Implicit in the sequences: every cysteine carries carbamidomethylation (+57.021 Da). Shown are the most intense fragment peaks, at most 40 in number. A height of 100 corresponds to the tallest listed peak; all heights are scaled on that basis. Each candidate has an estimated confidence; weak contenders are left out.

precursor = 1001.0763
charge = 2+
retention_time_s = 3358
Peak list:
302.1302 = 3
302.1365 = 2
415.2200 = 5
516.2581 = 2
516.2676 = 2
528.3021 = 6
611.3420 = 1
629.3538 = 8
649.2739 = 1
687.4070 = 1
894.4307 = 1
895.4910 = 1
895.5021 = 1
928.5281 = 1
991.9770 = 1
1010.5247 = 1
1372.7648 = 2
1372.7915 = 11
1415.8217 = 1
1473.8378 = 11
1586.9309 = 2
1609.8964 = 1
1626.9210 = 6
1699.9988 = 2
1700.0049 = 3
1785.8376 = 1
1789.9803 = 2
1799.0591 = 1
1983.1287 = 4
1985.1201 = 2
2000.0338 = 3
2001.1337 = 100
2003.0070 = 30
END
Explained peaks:
1372.7915: y12+
1473.8378: y13+ +T
1586.9309: y14+ +I
1700.0049: y15+ +I
1799.0591: y16+ +V
302.1365: b3+ +SDV
415.2200: b4+ +I
528.3021: b5+ +I
629.3538: b6+ +T
611.3420: b6-H2O+
2001.1337: precursor+
Best candidate: SDVIITPTITKDIVNIMK 90%
Mods: none
Calculated monoisotopic mass: 2000.1228 Da
Precursor mass error: +7.6 ppm
Share of listed intensity explained: 67%
Backbone bonds with an ion: 5 of 17
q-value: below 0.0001
Neutral mass: 2000.138 Da

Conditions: Material from Chryseobacterium nematophagum was analysed. The sample: material: culture supernatant (secreted proteins); genotype: wild type; time: overnight culture; extract: TCA precipitation. Proteins were cut into peptides with trypsin. For these measurements the instrument was timsTOF HT.